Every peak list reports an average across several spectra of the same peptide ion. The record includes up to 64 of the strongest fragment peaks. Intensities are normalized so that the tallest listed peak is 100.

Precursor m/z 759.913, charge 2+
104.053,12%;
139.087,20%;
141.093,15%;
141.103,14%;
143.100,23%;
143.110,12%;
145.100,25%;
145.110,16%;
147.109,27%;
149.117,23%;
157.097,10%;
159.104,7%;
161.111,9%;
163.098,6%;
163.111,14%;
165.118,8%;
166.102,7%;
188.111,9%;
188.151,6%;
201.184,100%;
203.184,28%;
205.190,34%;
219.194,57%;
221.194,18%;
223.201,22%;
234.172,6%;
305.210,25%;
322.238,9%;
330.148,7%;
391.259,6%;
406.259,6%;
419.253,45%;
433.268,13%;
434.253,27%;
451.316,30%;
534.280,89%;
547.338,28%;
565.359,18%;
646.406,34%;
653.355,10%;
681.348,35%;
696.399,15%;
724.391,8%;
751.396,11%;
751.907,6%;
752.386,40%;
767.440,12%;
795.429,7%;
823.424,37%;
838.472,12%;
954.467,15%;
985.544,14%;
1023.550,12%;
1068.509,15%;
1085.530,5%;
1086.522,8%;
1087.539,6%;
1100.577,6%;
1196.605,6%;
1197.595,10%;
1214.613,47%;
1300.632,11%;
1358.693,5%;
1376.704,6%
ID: (itraq8)-NDFAAMNK(itraq8) (0.99)
PTMs: an iTRAQ 8-plex tag on the N-terminus and an iTRAQ 8-plex tag on K8
Formula: C52[13C]14H107N17[15N]2O19S
Calculated monoisotopic mass: 1517.8122 Da
Matched intensity: 38%
Backbone bonds with an ion: 7 of 7
Protein match: RutC family protein YoaB (yoaB, P0AEB7)
Residues: 71-78
Taxon: Escherichia coli
Order not fixed by the main ion series: none
Peak annotations: 104.053 imm(M), 305.210 whole tag, 391.259 a1, 419.253 b1, 451.316 y1, 534.280 b2, 565.359 y2, 653.355 a3, 681.348 b3, 696.399 y3, 724.391 a4, 751.396 p-NH3++, 751.907 p-NH3++ isotope, 752.386 b4, 767.440 y4, 795.429 a5, 823.424 b5, 838.472 y5, 954.467 b6, 985.544 y6, 1068.509 b7, 1100.577 y7

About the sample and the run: Taxon: Escherichia coli. Which fragmentation method? HCD.